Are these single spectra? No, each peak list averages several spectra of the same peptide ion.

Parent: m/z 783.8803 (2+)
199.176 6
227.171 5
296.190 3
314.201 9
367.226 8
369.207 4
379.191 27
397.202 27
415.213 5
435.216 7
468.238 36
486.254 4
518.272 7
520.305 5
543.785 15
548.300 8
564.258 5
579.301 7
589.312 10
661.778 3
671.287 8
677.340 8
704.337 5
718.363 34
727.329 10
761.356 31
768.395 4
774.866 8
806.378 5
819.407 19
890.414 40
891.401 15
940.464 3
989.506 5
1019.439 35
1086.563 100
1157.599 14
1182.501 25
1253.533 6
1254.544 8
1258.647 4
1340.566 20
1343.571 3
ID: LLSAYEEGDAEEIK
Posterior probability: 99%
Modifications: none
Molecular formula: C68H107N15O27
Backbone bonds with an ion: 10 of 13
Order not shown by the fragments: E11-K14
Annotated peaks:
m/z 199.176: a2
m/z 227.171: b2
m/z 296.190: b3-H2O
m/z 314.201: b3
m/z 367.226: b4-H2O
m/z 435.216: int. LSAY
m/z 518.272: y4
m/z 520.305: a5
m/z 548.300: b5
m/z 589.312: y5
m/z 661.778: y12-H2O++
m/z 677.340: b6
m/z 704.337: y6
m/z 727.329: y13++
m/z 761.356: y7
m/z 774.866: precursor-H2O++
m/z 806.378: b7
m/z 1019.439: y9
m/z 1182.501: y10
m/z 1253.533: y11
m/z 1254.544: y11 iso1
m/z 1340.566: y12

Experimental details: Sample: Zea mays. Frag. method: CID.